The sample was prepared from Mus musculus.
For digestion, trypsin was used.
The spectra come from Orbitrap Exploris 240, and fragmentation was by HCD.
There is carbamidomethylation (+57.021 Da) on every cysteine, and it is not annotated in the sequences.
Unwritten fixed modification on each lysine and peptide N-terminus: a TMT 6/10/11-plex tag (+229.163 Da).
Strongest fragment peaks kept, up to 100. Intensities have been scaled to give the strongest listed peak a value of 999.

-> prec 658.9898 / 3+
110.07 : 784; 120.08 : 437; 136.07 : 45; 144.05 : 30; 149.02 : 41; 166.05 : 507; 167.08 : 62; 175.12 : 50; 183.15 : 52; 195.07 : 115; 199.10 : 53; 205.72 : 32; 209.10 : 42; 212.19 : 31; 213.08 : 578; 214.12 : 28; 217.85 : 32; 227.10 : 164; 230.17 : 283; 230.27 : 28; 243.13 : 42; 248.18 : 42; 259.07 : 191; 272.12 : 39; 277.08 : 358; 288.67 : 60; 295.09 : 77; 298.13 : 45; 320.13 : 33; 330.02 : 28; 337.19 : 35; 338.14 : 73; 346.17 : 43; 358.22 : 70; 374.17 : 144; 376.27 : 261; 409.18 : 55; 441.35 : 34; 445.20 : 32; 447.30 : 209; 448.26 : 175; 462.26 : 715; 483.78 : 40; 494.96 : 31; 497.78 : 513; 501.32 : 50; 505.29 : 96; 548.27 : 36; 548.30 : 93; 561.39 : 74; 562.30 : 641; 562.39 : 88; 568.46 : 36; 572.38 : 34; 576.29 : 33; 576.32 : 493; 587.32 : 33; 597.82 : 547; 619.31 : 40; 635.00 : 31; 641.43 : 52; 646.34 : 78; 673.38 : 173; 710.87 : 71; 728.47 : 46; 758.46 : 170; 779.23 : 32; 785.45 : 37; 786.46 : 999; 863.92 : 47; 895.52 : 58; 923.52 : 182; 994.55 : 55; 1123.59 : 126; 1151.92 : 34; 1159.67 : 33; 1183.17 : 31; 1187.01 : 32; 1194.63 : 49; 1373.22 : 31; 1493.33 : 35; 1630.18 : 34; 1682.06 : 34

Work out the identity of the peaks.
- H immonium, 110.07
- F immonium, 120.08
- y1+, 166.05
- PE-CO internal, 199.10
- HA internal, 209.10
- PE internal, 227.10
- tag ion, 230.17
- IE internal, 243.13
- AEA internal, 272.12
- y2-H2O+, 277.08
- y2+, 295.09
- EAP internal, 298.13
- HAE-H2O internal, 320.13
- HAE internal, 338.14
- b1+, 358.22
- PEF internal, 374.17
- HAEA internal, 409.18
- APEF internal, 445.20
- b6++, 462.26
- b7++, 497.78
- b2+, 505.29
- PIHAE internal, 548.27
- b8++, 562.30
- b3+, 576.32
- b9++, 597.82
- PIHAEA internal, 619.31
- b10++, 646.34
- b4+, 673.38
- b11++, 710.87
- a5+, 758.46
- b5+, 786.46
- a6+, 895.52
- b6+, 923.52
- b7+, 994.55
- b8+, 1123.59
- b9+, 1194.63

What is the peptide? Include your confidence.
#1 QFAPIHAEAPEFIEM(ox) 0.99

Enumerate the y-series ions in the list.
y1 and y2.

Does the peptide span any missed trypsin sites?
There are none.